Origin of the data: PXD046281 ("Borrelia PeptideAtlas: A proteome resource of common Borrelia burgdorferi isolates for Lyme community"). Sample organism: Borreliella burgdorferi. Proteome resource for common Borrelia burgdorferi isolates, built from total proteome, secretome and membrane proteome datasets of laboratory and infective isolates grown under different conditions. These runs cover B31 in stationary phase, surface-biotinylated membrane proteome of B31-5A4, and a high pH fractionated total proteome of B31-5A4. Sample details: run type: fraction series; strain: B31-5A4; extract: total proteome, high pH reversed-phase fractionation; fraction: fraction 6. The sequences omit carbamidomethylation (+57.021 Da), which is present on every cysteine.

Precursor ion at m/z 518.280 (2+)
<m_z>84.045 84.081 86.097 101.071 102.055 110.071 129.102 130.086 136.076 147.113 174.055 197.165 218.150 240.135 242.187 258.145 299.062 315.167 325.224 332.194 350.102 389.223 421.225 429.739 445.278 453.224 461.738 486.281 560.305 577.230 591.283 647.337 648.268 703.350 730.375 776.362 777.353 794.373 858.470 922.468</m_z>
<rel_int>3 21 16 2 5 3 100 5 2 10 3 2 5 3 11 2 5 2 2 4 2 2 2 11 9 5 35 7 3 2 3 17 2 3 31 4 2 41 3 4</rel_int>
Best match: IKM[Oxidation]SDLNAK
Confidence: almost certain, 99%
Close rivals: none close
PTMs: oxidation on M3 | Elemental formula: C43H78N12O15S | Calculated mass: 1034.5430 Da | Intensity explained: 90% | Cleavages seen: 8 of 8 | Precursor neutral mass: 1034.545 Da | Order not fixed by the main ion series: none
Assigned peaks: 84.081 [Imm-K-NH3]; 86.097 [Imm-L/I]; 129.102 [y1-H2O]; 130.086 [y1-NH3]; 147.113 [y1]; 218.150 [y2]; 242.187 [b2]; 315.167 [y3-NH3]; 325.224 [b3-CH4SO]; 332.194 [y3]; 350.102 [int M[Oxidation]SD]; 389.223 [b3]; 429.739 [y8-CH4SO++]; 445.278 [y4]; 453.224 [y8-NH3++]; 461.738 [y8++]; 486.281 [precursor-CH4SO++]; 560.305 [y5]; 591.283 [b5]; 647.337 [y6]; 730.375 [y7-CH4SO]; 776.362 [y7-H2O]; 777.353 [y7-NH3]; 794.373 [y7]; 858.470 [y8-CH4SO]; 922.468 [y8]